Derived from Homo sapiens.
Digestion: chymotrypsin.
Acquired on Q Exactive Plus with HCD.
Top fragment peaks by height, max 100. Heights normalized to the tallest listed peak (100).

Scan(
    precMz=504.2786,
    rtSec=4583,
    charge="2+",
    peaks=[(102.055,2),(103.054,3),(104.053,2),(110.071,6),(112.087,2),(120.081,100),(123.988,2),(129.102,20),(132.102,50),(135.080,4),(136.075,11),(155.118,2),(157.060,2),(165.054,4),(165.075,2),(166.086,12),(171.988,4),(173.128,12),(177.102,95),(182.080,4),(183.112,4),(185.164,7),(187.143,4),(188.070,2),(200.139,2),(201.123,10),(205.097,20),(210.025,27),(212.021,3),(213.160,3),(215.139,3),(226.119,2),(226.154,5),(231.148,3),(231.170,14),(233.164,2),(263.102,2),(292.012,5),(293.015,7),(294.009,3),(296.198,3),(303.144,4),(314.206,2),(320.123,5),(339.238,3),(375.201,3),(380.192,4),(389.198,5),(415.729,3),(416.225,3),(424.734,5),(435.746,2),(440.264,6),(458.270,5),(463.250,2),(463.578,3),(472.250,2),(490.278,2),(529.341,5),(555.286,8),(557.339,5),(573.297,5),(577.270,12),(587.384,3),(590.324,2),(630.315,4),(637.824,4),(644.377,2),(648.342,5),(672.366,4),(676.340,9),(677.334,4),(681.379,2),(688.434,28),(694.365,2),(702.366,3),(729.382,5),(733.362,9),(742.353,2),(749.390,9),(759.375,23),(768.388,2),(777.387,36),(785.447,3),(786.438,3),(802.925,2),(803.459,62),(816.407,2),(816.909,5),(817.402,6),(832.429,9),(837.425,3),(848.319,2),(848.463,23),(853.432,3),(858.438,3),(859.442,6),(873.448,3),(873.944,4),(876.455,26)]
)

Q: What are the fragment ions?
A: 132.102 (y1), 231.170 (y2), 587.384 (y5), 688.434 (y6), 803.459 (y7), 205.097 (b2), 320.123 (b3), 577.270 (b5), 676.340 (b6), 777.387 (b7), 389.198 (b7²⁺), 876.455 (b8), 213.160 (y2-H2O), 314.206 (y3-H2O), 785.447 (y7-H2O), 786.438 (y7-NH3), 759.375 (b7-H2O), 380.192 (b7-H2O²⁺), 858.438 (b8-H2O), 177.102 (a2), 648.342 (a6), 749.390 (a7), 848.463 (a8), 173.128 (VT-CO internal), 183.112 (VT-H2O internal), 201.123 (VT internal), 263.102 (FD internal), 458.270 (TRVT internal), 472.250 (DTRV internal), 112.087 (imm R-NH3), 120.081 (imm F)

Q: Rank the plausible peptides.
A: GFDTRVTVL (prob. 0.99)

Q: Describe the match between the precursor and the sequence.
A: Using the theoretical m/z of 504.2796, one obtains an error of -2.1 ppm.

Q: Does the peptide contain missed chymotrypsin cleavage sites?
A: 1, namely after F2.

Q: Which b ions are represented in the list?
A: b2, b3, b5, b6, b7 and b8.

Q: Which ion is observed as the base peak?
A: The peak at m/z 120.081 is the ion imm F, which here means the immonium ion of phenylalanine.